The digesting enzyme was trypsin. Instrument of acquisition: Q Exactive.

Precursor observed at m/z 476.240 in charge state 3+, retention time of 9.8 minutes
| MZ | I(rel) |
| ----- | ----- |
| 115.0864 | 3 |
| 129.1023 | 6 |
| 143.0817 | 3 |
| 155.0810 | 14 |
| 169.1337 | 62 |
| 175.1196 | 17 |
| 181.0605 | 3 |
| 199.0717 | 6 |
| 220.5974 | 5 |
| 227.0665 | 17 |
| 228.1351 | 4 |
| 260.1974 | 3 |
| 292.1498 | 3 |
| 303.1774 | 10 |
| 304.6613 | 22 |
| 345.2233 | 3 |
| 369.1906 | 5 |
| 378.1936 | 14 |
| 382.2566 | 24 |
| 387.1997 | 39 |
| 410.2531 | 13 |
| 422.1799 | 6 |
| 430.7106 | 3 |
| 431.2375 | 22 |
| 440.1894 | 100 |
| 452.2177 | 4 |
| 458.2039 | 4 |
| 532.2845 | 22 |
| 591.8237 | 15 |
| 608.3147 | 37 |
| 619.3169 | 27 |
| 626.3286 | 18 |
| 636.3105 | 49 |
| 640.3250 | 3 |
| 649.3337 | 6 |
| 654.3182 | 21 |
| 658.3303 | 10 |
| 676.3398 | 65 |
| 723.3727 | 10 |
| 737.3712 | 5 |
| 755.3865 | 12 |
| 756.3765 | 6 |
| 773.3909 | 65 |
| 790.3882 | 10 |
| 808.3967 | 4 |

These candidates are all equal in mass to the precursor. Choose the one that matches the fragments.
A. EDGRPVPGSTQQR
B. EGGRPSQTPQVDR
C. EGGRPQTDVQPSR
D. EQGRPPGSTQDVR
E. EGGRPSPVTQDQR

A; EDGRPVPGSTQQR. The b and y ions that match come to 13 for A, 2 for B, 2 for C, 2 for D and 3 for E.

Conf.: 99%
Peak annotations: y1 at 175.1196; y2 at 303.1774; y3 at 431.2375; y4 at 532.2845; y5 at 619.3169; y6 at 676.3398; y7 at 773.3909; y7 2+ at 387.1997; y11 2+ at 591.8237; y12 2+ at 649.3337; b4 at 458.2039; b6 at 654.3182; b8 at 808.3967; y6-H2O at 658.3303; y7-H2O at 755.3865; y7-H2O 2+ at 378.1936; y12-H2O 2+ at 640.3250; b2-H2O at 227.0665; b4-H2O at 440.1894; b4-H2O 2+ at 220.5974; b6-H2O at 636.3105; b8-H2O at 790.3882; a6 at 626.3286; int(PG) at 155.0810; int(GRPV) at 410.2531